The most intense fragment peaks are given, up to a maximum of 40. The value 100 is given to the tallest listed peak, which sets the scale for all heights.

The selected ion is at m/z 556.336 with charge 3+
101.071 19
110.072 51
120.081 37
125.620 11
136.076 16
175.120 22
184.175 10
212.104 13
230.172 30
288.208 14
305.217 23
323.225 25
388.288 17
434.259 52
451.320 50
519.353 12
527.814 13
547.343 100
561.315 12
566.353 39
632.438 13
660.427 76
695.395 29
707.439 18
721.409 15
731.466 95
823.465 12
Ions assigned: y1 = 451.320, y2 = 566.353, y3 = 695.395, b1 = 434.259, b2 = 547.343, b3 = 660.427, b4 = 731.466, a2 = 519.353, a3 = 632.438, imm(Q) = 101.071, whole tag = 305.217
Candidate sequences:
- (tmtpro)-ELIALQEDK(tmtpro) (0.99)
PTMs: a TMTpro tag on the N-terminus and a TMTpro tag on K9; Formula: C62[13C]14H129N13[15N]4O23; Backbone bonds with an ion: 7 of 8; From protein: Sarcolemmal membrane-associated protein (Slmap, Q3URD3); Precursor neutral mass: 1665.986 Da

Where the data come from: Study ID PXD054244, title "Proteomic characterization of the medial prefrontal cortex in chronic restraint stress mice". Derived from Mus musculus. Conditions of this sample: material: medial prefrontal cortex. Proteolytic enzyme: trypsin. Spectra were acquired on Orbitrap Fusion Lumos.